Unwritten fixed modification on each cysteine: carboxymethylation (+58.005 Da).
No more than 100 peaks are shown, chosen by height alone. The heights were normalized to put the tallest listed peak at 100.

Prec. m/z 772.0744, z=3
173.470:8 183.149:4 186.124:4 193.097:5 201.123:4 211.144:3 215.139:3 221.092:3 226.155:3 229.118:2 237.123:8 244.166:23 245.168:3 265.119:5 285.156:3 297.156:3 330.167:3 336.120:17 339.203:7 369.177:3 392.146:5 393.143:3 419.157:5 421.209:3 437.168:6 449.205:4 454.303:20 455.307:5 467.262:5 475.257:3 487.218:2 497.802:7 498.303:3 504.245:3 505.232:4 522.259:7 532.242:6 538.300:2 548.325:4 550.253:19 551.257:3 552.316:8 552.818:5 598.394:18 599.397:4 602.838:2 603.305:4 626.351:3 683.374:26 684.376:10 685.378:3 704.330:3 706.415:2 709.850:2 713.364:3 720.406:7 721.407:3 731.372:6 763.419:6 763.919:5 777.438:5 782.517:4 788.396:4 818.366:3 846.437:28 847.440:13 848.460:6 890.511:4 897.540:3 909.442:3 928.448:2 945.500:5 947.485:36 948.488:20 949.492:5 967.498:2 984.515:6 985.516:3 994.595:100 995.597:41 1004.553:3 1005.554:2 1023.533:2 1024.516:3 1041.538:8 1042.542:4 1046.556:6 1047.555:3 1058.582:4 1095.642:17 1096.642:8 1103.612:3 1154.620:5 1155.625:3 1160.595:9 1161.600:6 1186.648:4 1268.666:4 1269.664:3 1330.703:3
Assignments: y2 244.166, y4 454.303, y6 626.351, y7 683.374, y8 846.437, y9 947.485, y10 1046.556, y11 1160.595, y13 1330.703, b2 265.119, b4 475.257, b6 731.372, b7 788.396, b9 984.515, b10 1041.538, b11 1154.620, b12 1268.666, y2-H2O 226.155, b6-H2O 713.364, b9-NH3 967.498, b10-H2O 1023.533, b10-NH3 1024.516, a2 237.123, internal GIN 285.156, internal PLQ 339.203, internal YGGD 393.143, internal VTYG 421.209, internal PLQQ 467.262, y2 iso1 245.168, y4 iso1 455.307, y7 iso1 684.376, y7 iso2 685.378, y8 iso1 847.440, y9 iso1 948.488, y9 iso2 949.492, b9 iso1 985.516, b10 iso1 1042.542, y10 iso1 1047.555, b11 iso1 1155.625, y11 iso1 1161.600, b12 iso1 1269.664
Proposed sequence: YTPLQQGPVGINVTYGGDPIPK (0.99)
Modifications: none | Chemical formula: C106H164N26O32 | Matched intensity: 42% | Order taken from the database: Y1-T2, P3-L4, P8-V9, G17-D18, P19-I20, P21-K22
Apparently also in the isolation window: DTAAQIQEELGTLR (2+, m/z 772.90): b5 487.218, y8 945.500, y9 1058.582, y10 1186.648

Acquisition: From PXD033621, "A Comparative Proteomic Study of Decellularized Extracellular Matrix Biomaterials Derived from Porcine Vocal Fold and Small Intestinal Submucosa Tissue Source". The sample was taken from Sus scrofa. Experimental condition: material: vocal fold; treatment: decellularized. Protein cleavage by trypsin. Instrument | Orbitrap Fusion.